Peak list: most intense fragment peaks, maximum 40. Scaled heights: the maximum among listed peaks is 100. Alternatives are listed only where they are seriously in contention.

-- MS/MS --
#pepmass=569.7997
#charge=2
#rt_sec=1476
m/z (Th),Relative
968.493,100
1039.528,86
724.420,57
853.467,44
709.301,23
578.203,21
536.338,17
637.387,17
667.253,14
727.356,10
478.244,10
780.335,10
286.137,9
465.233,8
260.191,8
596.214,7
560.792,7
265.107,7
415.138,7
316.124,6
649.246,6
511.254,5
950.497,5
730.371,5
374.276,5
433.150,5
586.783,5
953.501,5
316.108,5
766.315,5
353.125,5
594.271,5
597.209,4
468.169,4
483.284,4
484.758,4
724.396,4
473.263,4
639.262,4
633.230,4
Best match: VADESTYIIK
Confidence: 99%
Mods: none
Chemical formula: C51H83N11O18
Mass error: -6.1 ppm
Cleavages seen: 8 of 9
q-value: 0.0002
Observed mass: 1137.585 Da
Marked peaks:
y2 +IK: 260.191
y4 +YI: 536.338
y5 +T: 637.387
y6 +S: 724.420
y7 +E: 853.467
y8 +D: 968.493
y8²⁺: 484.758
y9 +A: 1039.528
b3 +VAD: 286.137
b7: 766.315
y8-H2O: 950.497
y9-H2O²⁺: 511.254
precursor-H2O²⁺: 560.792
internal STYI: 465.233

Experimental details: The peptides result from digestion with trypsin.